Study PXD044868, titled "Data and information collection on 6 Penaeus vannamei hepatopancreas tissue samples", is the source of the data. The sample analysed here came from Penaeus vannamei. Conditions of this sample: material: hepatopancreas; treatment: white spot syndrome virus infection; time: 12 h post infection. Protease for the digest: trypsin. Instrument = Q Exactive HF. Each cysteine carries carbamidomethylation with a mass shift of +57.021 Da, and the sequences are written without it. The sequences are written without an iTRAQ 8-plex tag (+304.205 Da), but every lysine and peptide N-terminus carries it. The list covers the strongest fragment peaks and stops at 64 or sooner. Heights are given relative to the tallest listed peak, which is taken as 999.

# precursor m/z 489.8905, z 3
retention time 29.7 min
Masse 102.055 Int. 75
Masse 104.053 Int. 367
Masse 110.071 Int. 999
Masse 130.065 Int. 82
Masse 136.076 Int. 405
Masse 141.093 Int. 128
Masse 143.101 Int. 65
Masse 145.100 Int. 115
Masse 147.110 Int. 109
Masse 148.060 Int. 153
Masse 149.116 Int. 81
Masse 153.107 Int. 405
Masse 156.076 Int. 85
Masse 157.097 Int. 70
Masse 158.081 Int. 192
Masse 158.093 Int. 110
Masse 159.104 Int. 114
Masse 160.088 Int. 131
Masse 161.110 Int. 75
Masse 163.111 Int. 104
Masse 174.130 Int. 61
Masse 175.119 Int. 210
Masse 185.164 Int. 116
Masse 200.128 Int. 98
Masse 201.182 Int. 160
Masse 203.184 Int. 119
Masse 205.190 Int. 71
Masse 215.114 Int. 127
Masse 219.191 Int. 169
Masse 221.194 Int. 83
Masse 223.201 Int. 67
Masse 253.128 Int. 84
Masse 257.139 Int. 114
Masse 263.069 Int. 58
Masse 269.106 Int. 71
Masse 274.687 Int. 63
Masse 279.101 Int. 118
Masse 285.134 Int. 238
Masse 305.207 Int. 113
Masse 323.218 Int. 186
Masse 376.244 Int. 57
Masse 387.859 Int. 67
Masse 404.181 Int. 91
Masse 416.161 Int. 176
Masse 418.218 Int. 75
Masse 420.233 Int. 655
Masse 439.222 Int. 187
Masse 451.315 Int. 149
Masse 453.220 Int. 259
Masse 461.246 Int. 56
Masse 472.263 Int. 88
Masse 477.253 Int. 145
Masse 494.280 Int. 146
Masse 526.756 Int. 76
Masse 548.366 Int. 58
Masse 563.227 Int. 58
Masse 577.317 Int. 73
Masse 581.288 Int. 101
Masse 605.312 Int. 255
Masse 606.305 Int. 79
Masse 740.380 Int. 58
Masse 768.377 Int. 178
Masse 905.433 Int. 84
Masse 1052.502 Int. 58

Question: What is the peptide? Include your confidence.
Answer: {"DGQYHFHME": 0.99}

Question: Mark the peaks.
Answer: 102.055 [Imm-E] | 104.053 [Imm-M] | 110.071 [Imm-H] | 136.076 [Imm-Y] | 148.060 [y1] | 257.139 [internal-HF-CO] | 269.106 [internal-HM] | 279.101 [y2] | 285.134 [internal-HF] | 416.161 [y3] | 420.233 [b1] | 453.220 [b5^2] | 477.253 [b2] | 526.756 [b6^2] | 563.227 [y4] | 577.317 [a3] | 605.312 [b3] | 740.380 [a4] | 768.377 [b4] | 905.433 [b5] | 1052.502 [b6]

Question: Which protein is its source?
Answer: Putative xanthine dehydrogenase-like (C7M84_017828, A0A3R7LTW6), residues 1520 to 1528.